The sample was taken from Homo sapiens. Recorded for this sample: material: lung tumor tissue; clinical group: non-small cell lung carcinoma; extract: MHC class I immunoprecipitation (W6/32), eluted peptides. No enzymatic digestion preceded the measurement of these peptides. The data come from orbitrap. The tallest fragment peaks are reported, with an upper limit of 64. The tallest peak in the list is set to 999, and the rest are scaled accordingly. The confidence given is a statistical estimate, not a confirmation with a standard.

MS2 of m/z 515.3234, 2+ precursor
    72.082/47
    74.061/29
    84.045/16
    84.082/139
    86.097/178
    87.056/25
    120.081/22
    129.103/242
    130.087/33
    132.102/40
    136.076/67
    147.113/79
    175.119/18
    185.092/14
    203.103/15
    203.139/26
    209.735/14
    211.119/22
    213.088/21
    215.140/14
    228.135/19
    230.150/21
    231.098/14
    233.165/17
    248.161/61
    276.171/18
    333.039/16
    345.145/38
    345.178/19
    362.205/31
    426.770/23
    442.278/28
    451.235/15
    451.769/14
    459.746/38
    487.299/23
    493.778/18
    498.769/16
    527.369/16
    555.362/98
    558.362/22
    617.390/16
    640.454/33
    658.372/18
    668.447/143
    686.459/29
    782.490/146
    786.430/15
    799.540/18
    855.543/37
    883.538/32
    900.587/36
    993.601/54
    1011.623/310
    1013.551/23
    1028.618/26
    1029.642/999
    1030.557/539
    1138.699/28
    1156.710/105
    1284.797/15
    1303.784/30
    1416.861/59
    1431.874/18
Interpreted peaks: 147.113 y(1); 248.161 y(2); 362.205 y(3); 442.278 b(4); 555.362 b(5); 668.447 b(6); 782.490 b(7); 883.538 b(8); 129.103 y(1)-H2O; 130.087 y(1)-NH3; 230.150 y(2)-H2O; 345.178 y(3)-NH3; 211.119 b(2)-NH3; 527.369 a(5); 640.454 a(6); 855.543 a(8); 1029.642 parent; 74.061 imm T; 84.082 imm K-NH3; 86.097 imm L/I; 87.056 imm N
Proposed sequence: ARTILLNTK - 99%
Mods: none
Theoretical neutral mass: 1028.6342 Da
Precursor error: -1.9 ppm
Species: Homo sapiens